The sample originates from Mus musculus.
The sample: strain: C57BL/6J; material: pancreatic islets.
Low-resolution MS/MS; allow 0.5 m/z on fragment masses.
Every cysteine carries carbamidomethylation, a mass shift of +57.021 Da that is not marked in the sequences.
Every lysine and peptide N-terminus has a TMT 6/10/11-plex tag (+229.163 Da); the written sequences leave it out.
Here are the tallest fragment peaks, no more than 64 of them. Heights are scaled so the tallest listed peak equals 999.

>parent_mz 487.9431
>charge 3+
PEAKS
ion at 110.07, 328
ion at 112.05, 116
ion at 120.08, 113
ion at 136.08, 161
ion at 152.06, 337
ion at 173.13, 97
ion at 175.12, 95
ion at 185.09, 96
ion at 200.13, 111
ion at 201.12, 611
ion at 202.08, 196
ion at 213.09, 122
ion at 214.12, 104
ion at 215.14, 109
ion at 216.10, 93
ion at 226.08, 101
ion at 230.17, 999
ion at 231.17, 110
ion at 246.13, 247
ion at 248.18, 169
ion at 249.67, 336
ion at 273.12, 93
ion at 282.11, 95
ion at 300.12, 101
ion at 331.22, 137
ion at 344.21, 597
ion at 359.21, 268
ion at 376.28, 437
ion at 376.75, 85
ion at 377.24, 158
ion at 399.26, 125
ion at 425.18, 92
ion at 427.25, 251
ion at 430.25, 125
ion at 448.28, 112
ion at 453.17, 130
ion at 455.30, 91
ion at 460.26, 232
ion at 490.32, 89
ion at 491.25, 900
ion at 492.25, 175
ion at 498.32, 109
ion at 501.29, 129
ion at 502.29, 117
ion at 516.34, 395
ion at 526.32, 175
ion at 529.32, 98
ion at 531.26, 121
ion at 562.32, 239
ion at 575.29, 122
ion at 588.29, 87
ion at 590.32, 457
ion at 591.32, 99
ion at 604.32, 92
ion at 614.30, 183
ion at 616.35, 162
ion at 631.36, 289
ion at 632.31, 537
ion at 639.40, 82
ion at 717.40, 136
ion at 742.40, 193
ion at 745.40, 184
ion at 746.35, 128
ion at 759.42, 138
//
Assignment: EQQ[Deamidated]ELIDK
Certainty: 45%
Next best: EQ[Deamidated]QELIDK [40%]
Localization is not certain.
From protein: Protein FAM227B (Fam227b, Q9D518); Taxon: Mus musculus; Observed mass: 1460.807 Da
Ion assignments (first sequence): 376.28: y1 +K, 491.25: y2 +D, 604.32: y3 +I, 717.40: y4 +L, 616.35: b3 +EQQ[Deamidated], 745.40: b4 +E, 331.22: a1, 588.29: a3, 359.21: b1 or y4++, 492.25: y2 13C